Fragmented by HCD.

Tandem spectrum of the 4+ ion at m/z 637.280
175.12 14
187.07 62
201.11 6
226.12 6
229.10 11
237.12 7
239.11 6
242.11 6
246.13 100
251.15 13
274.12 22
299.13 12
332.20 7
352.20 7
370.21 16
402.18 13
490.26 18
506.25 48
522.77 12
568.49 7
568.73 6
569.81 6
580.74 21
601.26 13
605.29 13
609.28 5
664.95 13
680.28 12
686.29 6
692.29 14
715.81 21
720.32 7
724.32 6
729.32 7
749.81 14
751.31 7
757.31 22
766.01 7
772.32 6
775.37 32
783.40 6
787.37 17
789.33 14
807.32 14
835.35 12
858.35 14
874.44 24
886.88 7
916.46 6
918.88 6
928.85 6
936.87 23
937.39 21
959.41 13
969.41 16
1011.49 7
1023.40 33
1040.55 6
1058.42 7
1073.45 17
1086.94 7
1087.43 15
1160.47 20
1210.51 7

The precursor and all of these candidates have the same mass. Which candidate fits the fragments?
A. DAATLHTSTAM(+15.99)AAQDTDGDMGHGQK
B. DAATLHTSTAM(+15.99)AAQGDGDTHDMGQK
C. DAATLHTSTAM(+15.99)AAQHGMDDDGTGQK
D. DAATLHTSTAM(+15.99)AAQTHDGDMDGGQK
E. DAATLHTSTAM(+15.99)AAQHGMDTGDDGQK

Select C (DAATLHTSTAM(+15.99)AAQHGMDDDGTGQK). For the b and y ions, the match counts are 10 for A, 11 for B, 16 for C, 11 for D and 13 for E.

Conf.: firm
Peak annotations: 187.07 = b2, 1023.40 = y10, 580.74 = y11++, 715.81 = y14++, 1160.47 = y11, 490.26 = y5, 969.41 = y19++, 692.29 = y20+++, 789.33 = y15++, 605.29 = y6, 680.28 = y13++, 835.35 = y8, 237.12 = y5-NH3++, 886.88 = y18-CH4SO++, 332.20 = y3, 720.32 = y7, 352.20 = int. TLH, 686.29 = b20+++, 918.88 = y18++